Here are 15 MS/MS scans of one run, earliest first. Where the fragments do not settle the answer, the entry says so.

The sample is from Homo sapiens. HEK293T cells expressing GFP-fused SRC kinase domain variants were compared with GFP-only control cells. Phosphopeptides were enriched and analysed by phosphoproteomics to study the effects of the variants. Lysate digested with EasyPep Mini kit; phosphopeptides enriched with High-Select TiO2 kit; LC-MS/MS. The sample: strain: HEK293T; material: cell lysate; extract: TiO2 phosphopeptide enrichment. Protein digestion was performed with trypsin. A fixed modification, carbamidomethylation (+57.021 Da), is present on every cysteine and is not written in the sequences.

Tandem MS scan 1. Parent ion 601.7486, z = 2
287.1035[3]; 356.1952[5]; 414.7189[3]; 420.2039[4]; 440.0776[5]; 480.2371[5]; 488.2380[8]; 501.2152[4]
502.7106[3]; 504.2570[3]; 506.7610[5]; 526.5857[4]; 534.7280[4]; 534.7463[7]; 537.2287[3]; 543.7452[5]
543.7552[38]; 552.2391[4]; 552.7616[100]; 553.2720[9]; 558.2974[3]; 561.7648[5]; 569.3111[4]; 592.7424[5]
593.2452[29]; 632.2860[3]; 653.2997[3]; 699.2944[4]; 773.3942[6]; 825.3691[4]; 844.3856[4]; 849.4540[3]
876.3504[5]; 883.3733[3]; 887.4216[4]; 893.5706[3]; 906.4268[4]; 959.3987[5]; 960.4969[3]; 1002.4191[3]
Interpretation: EAMNTRES[+79.9663]GK 65%; EAMNT[+79.9663]RESGK 20%
Species: Homo sapiens
Measured neutral mass: 1201.483 Da
Fragment assignments (top candidate): parent-H3PO4^2 at 552.7616, parent-NH3^2 at 593.2452, y9-H3PO4^2 at 488.2380, y7-H3PO4 at 773.3942, parent-H2O^2 at 592.7424, y8 at 1002.4191, y5-H3PO4 at 558.2974, y9^2 at 537.2287

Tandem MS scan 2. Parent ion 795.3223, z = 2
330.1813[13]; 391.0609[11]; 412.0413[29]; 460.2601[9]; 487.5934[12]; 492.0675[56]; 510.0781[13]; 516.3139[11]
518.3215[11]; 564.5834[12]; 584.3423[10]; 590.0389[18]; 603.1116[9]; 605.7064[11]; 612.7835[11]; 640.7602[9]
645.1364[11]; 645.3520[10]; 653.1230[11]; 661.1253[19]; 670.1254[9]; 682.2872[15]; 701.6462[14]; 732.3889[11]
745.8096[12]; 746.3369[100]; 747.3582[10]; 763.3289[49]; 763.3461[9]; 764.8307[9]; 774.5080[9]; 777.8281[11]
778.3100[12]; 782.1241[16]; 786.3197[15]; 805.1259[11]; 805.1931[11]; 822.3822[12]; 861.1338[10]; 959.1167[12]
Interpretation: KM[+15.9949]EES[+79.9663]DEEAVQAK 90%
Theoretical neutral mass: 1588.6328 Da
Share of listed intensity explained: 31%
Backbone bonds with an ion: 2 of 12
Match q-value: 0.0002
Species: Homo sapiens
Measured neutral mass: 1588.630 Da
Fragment assignments: parent-H3PO4^2 at 746.3369, parent-CH4SO^2 at 763.3289, y12-H3PO4^2 at 682.2872, parent-H2O^2 at 786.3197, y5 at 516.3139, y6 at 645.3520

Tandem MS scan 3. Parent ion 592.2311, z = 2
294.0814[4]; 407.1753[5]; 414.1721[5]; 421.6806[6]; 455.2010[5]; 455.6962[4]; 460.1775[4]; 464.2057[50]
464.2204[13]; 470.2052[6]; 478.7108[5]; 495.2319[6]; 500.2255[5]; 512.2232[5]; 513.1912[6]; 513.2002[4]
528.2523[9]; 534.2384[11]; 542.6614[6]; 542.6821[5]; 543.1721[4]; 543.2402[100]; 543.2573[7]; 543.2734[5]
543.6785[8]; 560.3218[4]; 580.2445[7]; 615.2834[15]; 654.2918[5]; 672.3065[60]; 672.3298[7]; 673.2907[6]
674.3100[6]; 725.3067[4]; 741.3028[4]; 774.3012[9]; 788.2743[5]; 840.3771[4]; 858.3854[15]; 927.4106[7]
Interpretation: SAS[+79.9663]WGSTDHR 98%
Theoretical neutral mass: 1182.4455 Da
Share of listed intensity explained: 62%
Backbone bonds with an ion: 5 of 9
Species: Homo sapiens
Measured neutral mass: 1182.448 Da
Fragment assignments: parent-H3PO4^2 at 543.2402, y6 at 672.3065, y8-H3PO4^2 at 464.2057, y5 at 615.2834, y7 at 858.3854, b8-H3PO4 at 774.3012, y4 at 528.2523, y8-H3PO4 at 927.4106, y8^2 at 513.1912, y6-H2O at 654.2918, y7-H2O at 840.3771

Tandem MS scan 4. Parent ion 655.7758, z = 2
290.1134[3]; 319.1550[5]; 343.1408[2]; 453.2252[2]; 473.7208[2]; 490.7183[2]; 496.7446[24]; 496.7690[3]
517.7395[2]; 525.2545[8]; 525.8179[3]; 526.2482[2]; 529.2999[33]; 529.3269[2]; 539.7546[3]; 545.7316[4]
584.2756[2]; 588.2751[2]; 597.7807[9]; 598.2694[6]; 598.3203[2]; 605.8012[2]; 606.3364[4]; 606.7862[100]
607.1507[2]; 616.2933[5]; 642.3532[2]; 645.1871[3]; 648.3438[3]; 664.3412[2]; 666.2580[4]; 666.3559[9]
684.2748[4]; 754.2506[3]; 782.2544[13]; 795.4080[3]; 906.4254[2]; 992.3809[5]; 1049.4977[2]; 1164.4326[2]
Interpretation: YGS[+79.9663]QEHPIGDK 99%
Theoretical neutral mass: 1309.5340 Da
Share of listed intensity explained: 79%
Backbone bonds with an ion: 6 of 10
Species: Homo sapiens
Measured neutral mass: 1309.537 Da
Fragment assignments: parent-H3PO4^2 at 606.7862, y5 at 529.2999, y9-H3PO4^2 at 496.7446, b6 at 782.2544, y6 at 666.3559, y10-H3PO4^2 at 525.2545, y3 at 319.1550, b8 at 992.3809, b6-H3PO4 at 684.2748, y9^2 at 545.7316, b5 at 645.1871, y6-H2O at 648.3438, a6 at 754.2506, b3-H3PO4 at 290.1134, y7 at 795.4080, y8-H2O^2 at 453.2252, y10-H3PO4 at 1049.4977, y8-NH3 at 906.4254, b10 at 1164.4326

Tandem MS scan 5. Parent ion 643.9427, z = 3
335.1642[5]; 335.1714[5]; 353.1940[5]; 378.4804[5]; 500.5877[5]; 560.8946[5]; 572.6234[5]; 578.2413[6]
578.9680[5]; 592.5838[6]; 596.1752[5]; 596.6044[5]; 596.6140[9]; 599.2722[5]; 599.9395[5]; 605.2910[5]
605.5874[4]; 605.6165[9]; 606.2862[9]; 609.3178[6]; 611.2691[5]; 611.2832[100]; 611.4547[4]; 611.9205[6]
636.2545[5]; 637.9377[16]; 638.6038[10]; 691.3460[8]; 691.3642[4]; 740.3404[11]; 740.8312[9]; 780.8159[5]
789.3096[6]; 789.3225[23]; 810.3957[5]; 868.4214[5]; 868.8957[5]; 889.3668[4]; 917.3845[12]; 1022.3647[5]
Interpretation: PGPTPSGTNVGSSGRS[+79.9663]PS[+79.9663]K 15%; PGPTPSGTNVGSS[+79.9663]GRS[+79.9663]PSK 15%; PGPTPSGTNVGS[+79.9663]SGRS[+79.9663]PSK 15%
Measured neutral mass: 1928.806 Da
Fragment assignments (top candidate): parent-H3PO4^3 at 611.2832, y15^2 at 789.3225, parent-H2O^3 at 637.9377, y15-H3PO4^2 at 740.3404, y17^3 at 592.5838, y15-NH3^2 at 780.8159, y9 at 1022.3647, b4-H2O at 335.1714

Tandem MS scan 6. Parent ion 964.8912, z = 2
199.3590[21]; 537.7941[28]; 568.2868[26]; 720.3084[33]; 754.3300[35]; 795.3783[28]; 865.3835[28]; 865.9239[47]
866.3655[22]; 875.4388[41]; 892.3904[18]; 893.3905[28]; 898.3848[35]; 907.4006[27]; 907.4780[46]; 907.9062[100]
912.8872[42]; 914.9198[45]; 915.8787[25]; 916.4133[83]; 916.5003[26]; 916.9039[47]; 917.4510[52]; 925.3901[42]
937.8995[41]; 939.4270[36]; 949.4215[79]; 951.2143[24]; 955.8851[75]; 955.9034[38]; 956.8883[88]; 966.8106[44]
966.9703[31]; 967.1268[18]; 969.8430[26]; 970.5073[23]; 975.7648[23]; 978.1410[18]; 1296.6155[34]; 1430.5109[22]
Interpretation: QEAGIS[+79.9663]EGQGTAGEEEEK 90%
Theoretical neutral mass: 1927.7684 Da
Share of listed intensity explained: 19%
Backbone bonds with an ion: 4 of 17
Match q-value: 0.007
Species: Homo sapiens
Measured neutral mass: 1927.768 Da
Fragment assignments: y9 at 949.4215, parent-H2O^2 at 955.8851, b10-H3PO4 at 939.4270, b8-H3PO4 at 754.3300, y6 at 720.3084, y13 at 1430.5109, y8 at 892.3904

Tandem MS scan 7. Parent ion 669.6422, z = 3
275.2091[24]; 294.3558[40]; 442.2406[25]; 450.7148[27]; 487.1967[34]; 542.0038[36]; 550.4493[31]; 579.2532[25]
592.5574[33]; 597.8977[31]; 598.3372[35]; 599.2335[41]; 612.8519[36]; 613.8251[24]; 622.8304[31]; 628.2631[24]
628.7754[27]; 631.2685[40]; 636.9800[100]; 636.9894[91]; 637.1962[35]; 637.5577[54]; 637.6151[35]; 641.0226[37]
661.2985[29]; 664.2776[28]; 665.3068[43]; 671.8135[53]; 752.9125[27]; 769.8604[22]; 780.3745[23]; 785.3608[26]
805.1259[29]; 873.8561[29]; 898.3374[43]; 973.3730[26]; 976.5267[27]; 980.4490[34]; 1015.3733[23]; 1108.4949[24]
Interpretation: RVS[+79.9663]LEPHQGPGTPES[+79.9663]KK 45%; RVS[+79.9663]LEPHQGPGT[+79.9663]PESKK 45%
Species: Homo sapiens
Measured neutral mass: 2005.905 Da
Fragment assignments (top candidate): parent-H3PO4^3 at 636.9800, y12^2 at 671.8135, b5 at 665.3068, y9 at 980.4490, y12-H3PO4^2 at 622.8304, y2 at 275.2091

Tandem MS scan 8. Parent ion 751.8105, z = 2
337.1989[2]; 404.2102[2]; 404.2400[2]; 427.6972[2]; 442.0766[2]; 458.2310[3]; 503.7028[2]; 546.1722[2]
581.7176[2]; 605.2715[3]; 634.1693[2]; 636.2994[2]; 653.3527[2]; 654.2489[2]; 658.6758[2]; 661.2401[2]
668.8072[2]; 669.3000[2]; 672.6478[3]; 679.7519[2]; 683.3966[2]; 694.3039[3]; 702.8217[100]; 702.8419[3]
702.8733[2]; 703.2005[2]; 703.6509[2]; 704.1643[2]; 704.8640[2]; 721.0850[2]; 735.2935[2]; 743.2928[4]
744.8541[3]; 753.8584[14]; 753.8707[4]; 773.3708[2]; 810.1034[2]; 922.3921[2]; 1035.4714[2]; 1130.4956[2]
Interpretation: S[+79.9663]RWNQDTMEQK 55%
Measured neutral mass: 1501.606 Da
Fragment assignments: parent-H3PO4^2 at 702.8217, parent-NH3^2 at 743.2928, y5 at 636.2994, y3 at 404.2102

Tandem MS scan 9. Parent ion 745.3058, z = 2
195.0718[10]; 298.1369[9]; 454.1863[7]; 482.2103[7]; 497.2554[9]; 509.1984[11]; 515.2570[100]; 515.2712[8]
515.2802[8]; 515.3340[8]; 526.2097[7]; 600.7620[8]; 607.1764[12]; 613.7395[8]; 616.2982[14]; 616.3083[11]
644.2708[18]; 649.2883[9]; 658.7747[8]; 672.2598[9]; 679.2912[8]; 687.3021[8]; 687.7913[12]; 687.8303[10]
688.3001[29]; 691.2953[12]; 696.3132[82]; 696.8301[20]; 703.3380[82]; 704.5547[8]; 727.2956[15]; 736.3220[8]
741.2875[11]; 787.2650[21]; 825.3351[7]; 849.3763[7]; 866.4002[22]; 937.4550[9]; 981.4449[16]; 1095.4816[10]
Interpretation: S[+79.9663]LDNNYSTPNER 90%
Theoretical neutral mass: 1488.5882 Da
Share of listed intensity explained: 52%
Backbone bonds with an ion: 4 of 11
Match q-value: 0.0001
Species: Homo sapiens
Measured neutral mass: 1488.597 Da
Fragment assignments: y4 at 515.2570, parent-H3PO4^2 at 696.3132, y6 at 703.3380, y7 at 866.4002, b6 at 787.2650, b5-NH3 at 607.1764, y5 at 616.3083, b3-H3PO4 at 298.1369, y8-NH3^2 at 482.2103, y7-NH3 at 849.3763

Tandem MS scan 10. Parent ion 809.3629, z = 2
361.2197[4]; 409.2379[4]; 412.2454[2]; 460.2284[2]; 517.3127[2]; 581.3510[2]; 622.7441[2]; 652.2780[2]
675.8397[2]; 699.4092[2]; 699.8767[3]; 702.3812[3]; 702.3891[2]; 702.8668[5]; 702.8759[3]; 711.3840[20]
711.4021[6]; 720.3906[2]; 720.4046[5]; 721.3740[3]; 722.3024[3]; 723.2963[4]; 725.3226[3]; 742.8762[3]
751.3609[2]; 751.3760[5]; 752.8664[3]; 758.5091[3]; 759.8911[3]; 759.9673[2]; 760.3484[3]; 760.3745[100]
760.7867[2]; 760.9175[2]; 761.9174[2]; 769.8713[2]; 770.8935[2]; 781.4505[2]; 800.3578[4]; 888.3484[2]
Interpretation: no confident match
Measured neutral mass: 1616.711 Da

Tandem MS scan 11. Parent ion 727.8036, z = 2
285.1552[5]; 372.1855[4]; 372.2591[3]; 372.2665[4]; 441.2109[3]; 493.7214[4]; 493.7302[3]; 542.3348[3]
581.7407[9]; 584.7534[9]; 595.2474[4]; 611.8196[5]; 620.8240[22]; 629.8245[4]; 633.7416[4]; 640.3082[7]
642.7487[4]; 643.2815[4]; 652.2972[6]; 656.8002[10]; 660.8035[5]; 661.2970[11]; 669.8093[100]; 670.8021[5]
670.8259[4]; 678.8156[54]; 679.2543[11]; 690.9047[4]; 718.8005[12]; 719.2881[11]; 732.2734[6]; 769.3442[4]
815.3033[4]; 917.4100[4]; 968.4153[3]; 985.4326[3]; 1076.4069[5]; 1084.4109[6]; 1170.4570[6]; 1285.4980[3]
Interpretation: GLNSS[+79.9663]FETS[+79.9663]PKK 85%; GLNSS[+79.9663]FET[+79.9663]SPKK 10%; GLNS[+79.9663]SFETS[+79.9663]PKK 5%
Theoretical neutral mass: 1453.5891 Da
Share of listed intensity explained: 34%
Backbone bonds with an ion: 6 of 11
Species: Homo sapiens
Measured neutral mass: 1453.593 Da
Fragment assignments (top candidate): parent-H3PO4^2 at 678.8156, parent-H2O^2 at 718.8005, parent-NH3^2 at 719.2881, y5 at 640.3082, y9 at 1170.4570, b3 at 285.1552, y10^2 at 642.7487, b7 at 815.3033, b4 at 372.1855, y6 at 769.3442, y10-H2O^2 at 633.7416, y3 at 372.2591, b5-H3PO4 at 441.2109, y5-H3PO4 at 542.3348, y8-H3PO4 at 985.4326

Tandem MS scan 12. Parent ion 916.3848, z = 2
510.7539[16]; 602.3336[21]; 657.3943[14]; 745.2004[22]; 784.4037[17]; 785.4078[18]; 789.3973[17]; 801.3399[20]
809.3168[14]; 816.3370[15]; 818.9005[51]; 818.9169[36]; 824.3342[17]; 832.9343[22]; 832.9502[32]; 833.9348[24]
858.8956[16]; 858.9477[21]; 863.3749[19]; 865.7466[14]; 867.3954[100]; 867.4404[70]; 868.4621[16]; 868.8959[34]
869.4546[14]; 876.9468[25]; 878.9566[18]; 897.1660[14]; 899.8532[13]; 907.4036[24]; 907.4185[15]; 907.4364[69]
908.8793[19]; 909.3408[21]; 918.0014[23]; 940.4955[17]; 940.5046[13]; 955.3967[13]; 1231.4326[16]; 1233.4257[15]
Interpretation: RATGDGS[+79.9663]S[+79.9663]PELPSLER 40%; RAT[+79.9663]GDGSS[+79.9663]PELPSLER 15%; RAT[+79.9663]GDGS[+79.9663]SPELPSLER 5%
Measured neutral mass: 1830.755 Da
Fragment assignments (top candidate): parent-H3PO4^2 at 867.3954, b11 at 1231.4326, y8 at 940.5046

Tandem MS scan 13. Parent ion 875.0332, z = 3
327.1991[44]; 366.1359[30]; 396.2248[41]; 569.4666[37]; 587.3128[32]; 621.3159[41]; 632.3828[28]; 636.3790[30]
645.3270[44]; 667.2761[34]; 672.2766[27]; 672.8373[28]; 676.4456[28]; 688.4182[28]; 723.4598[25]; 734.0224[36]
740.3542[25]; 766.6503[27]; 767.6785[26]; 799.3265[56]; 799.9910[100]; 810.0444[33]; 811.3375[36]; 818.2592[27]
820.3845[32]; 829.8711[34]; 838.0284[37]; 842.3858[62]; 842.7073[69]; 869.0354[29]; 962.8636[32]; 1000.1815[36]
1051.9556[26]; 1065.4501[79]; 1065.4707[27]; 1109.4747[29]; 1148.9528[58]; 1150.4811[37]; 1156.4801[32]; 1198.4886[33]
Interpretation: NLVS[+79.9663]PAY[+79.9663]CTQESREEIPGGEAR 30%; NLVS[+79.9663]PAYCTQES[+79.9663]REEIPGGEAR 20%; NLVS[+79.9663]PAYCT[+79.9663]QESREEIPGGEAR 10%
Measured neutral mass: 2622.078 Da
Fragment assignments (top candidate): y18^2 at 1065.4501, parent-H3PO4^3 at 842.3858, y19^2 at 1148.9528, y20^3 at 799.3265, b3 at 327.1991, b4-H3PO4 at 396.2248, y20^2 at 1198.4886, b15^2 at 962.8636, parent-H2O^3 at 869.0354

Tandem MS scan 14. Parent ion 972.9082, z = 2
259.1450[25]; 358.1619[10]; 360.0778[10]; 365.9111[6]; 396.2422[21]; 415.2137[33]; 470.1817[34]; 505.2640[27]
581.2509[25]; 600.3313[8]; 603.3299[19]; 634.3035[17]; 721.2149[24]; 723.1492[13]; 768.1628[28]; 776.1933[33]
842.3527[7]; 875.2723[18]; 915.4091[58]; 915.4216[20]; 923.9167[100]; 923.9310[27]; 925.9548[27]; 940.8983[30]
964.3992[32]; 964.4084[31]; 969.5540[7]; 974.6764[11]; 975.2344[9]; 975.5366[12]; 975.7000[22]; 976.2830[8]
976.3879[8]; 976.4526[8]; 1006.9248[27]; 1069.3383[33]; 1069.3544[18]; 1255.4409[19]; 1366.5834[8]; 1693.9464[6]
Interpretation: RGS[+79.9663]ISS[+79.9663]M[+15.9949]SSVSSVLDEK 15%; RGS[+79.9663]ISSM[+15.9949]SS[+79.9663]VSSVLDEK 10%; RGS[+79.9663]ISSM[+15.9949]S[+79.9663]SVSSVLDEK 10%; RGSIS[+79.9663]S[+79.9663]M[+15.9949]SSVSSVLDEK 10%
Measured neutral mass: 1943.802 Da
Fragment assignments (top candidate): parent-H3PO4^2 at 923.9167, b9 at 1069.3383, parent-NH3^2 at 964.3992, b5 at 581.2509, b4-H3PO4 at 396.2422, b11 at 1255.4409, y5 at 603.3299, internal-LDE at 358.1619

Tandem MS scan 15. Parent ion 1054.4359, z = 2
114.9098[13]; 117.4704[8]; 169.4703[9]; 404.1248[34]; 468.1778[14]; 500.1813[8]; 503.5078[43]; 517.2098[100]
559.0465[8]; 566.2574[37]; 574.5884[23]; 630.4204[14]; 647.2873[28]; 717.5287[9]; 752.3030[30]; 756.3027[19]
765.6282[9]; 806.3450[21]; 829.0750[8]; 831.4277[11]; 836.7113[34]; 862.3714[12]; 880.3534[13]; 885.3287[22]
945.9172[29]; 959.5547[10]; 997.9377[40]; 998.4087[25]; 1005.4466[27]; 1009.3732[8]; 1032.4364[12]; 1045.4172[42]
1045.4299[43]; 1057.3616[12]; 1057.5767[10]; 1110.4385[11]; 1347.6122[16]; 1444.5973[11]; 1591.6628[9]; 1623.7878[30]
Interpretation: CGEGLFSEETLNDTSGS[+79.9663]PK 70%; CGEGLFSEETLNDTS[+79.9663]GSPK 20%; CGEGLFSEETLNDT[+79.9663]SGSPK 10%
Species: Homo sapiens
Measured neutral mass: 2106.857 Da
Fragment assignments (top candidate): b5 at 517.2098, parent-H2O^2 at 1045.4299, b4 at 404.1248, y17^2 at 945.9172, parent-H3PO4^2 at 1005.4466, y9 at 998.4087, y8 at 885.3287, y4 at 468.1778, b8 at 880.3534, b10 at 1110.4385, y13 at 1444.5973, y14 at 1591.6628, b9 at 1009.3732